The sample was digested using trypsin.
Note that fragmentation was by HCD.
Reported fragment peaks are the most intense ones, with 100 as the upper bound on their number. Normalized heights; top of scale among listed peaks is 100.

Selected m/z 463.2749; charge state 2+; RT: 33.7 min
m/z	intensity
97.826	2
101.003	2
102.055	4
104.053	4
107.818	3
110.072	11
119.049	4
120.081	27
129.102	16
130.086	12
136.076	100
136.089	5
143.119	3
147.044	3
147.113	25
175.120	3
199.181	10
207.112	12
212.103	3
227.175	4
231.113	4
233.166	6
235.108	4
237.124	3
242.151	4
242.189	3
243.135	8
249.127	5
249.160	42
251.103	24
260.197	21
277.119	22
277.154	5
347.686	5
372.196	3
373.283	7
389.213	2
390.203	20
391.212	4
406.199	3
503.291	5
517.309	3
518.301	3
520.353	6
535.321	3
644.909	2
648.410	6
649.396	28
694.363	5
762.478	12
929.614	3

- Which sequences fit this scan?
  YIEFIIK (0.99)

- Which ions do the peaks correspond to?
  102.06,imm. E
120.08,imm. F
129.10,y1-H2O+
130.09,y1-NH3+
136.08,imm. Y
147.11,y1+
199.18,int(II-CO)
227.18,int(II)
242.19,y2-H2O+
243.14,int(IE)
249.16,a2+
260.20,y2+
277.12,int(EF)
277.15,b2+
372.20,int(IEF-H2O)
373.28,y3+
390.20,int(IEF)
406.20,b3+
503.29,int(IEFI)
520.35,y4+
649.40,y5+
762.48,y6+

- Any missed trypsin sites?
  None were missed.

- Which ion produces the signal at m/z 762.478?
  mz=762.478; ion=y6+; description=the last 6 residues (IEFIIK), charge 1+

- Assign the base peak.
  Identity of m/z 136.076: imm. Y - the immonium ion of tyrosine.

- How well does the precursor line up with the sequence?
  Error +3.4 ppm vs. calculated m/z 463.2733.